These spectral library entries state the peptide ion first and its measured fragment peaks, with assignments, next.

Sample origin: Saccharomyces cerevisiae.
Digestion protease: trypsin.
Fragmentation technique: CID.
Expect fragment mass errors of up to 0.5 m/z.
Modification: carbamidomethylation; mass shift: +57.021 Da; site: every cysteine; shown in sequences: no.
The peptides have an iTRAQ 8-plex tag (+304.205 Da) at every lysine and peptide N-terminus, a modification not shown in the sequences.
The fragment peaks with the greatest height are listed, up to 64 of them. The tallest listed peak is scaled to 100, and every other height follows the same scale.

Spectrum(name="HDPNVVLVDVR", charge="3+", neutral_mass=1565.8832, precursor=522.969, Mz=np.array([871.5, 867.5, 799.4, 706.3, 705.1, 703.7, 701.6, 700.4, 699.4, 696.8, 695.3, 647.4, 639.0, 602.3, 601.2, 600.3, 594.1, 589.7, 567.3, 566.3, 558.6, 557.1, 552.1, 549.9, 549.2, 540.4, 539.7, 516.8, 513.7, 505.9, 502.1, 500.9, 498.2, 492.2, 488.2, 486.7, 483.7, 478.8, 475.3, 473.2, 470.4, 469.7, 461.2, 452.3, 451.2, 442.0, 436.4, 434.2, 425.3, 420.9, 420.1, 417.0, 388.4, 384.7, 370.9, 350.3, 348.2, 339.2, 327.7, 311.1, 302.0, 279.1, 275.2, 274.1]), RelativeIntensity=np.array([4, 3, 3, 3, 2, 2, 7, 38, 17, 3, 6, 94, 3, 4, 28, 11, 3, 8, 7, 27, 28, 15, 2, 5, 12, 19, 4, 13, 4, 19, 3, 55, 2, 4, 7, 2, 55, 3, 5, 3, 2, 7, 4, 8, 31, 3, 23, 100, 5, 4, 18, 5, 3, 20, 3, 10, 7, 4, 3, 2, 3, 3, 2, 47]), label=["", "b(5)", "y(7)", "", "", "", "y(6) isotope", "y(6)", "", "b(10) 2+", "", "b(9) 2+", "", "y(5) isotope", "y(5)", "", "", "", "", "", "", "b(2)", "", "", "", "b(7) 2+", "", "p-H2O 3+", "", "y(9) 2+", "", "", "", "", "y(4)", "", "b(6) 2+", "", "", "", "", "", "", "", "", "", "", "b(5) 2+", "", "", "", "", "", "b(4) 2+", "", "", "", "", "", "", "", "", "", "y(2)"])
Confidence in the match: 0.99